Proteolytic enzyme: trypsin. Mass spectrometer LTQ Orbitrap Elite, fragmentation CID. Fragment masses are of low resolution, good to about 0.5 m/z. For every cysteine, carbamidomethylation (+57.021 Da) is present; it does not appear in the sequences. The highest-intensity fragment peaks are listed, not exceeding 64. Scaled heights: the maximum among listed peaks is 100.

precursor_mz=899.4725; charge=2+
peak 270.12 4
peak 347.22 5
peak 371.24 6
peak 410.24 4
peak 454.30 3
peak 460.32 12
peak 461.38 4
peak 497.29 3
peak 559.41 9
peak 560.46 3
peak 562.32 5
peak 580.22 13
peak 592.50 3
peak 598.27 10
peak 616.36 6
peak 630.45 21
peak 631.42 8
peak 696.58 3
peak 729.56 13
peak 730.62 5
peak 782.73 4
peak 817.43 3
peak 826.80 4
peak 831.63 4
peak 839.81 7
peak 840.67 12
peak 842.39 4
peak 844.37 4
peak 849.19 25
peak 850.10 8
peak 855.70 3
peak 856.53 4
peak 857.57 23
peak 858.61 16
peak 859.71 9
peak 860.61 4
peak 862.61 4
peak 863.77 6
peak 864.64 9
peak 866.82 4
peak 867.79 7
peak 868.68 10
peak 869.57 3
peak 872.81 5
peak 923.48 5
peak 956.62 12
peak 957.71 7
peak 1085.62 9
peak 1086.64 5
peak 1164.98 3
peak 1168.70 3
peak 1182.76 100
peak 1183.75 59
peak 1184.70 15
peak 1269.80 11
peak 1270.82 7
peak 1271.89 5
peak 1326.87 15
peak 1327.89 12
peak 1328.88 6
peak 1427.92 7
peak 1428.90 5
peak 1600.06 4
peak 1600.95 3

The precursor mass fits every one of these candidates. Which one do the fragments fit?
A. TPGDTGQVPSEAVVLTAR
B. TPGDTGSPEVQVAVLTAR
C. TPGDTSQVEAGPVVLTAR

Candidate B.

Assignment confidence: 0.99
Identified fragments:
- y3, 347.22
- b4, 371.24
- b5-H2O, 454.30
- y4, 460.32
- y4 isotope, 461.38
- y5, 559.41
- y5 isotope, 560.46
- b7-H2O, 598.27
- b7, 616.36
- y6, 630.45
- y6 isotope, 631.42
- y7, 729.56
- y7 isotope, 730.62
- b9, 842.39
- y17 2+, 849.19
- y8, 857.57
- y8 isotope, 858.61
- b10-H2O, 923.48
- y9, 956.62
- y9 isotope, 957.71
- y10, 1085.62
- y10 isotope, 1086.64
- b12, 1168.70
- y11, 1182.76
- y11 isotope, 1183.75
- y12, 1269.80
- y12 isotope, 1270.82
- y13, 1326.87
- y13 isotope, 1327.89
- y14, 1427.92
- y14 isotope, 1428.90